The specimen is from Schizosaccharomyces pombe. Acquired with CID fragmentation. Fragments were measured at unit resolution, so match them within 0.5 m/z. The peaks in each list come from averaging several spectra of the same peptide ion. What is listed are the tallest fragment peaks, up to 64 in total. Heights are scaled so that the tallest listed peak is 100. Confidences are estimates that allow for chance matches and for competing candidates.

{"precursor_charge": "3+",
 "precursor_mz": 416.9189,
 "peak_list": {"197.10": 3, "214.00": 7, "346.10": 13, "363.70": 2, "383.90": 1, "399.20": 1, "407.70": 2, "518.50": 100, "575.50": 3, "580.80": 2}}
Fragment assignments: {"197.10": "b2-NH3", "214.00": "b2", "346.10": "y9 3+", "518.50": "y9 2+", "575.50": "y10 2+"}
Interpretation: VNPLVTSLHLR
Conf.: fairly high
Other contenders: none in contention
Modified residues: none | Chemical formula: C56H97N17O15 | Monoisotopic mass: 1247.7350 Da | Share of listed intensity explained: 94% | Bonds covered: 2 of 10 | Protein's organism: Schizosaccharomyces pombe | Stretches of unproven order: P3-R11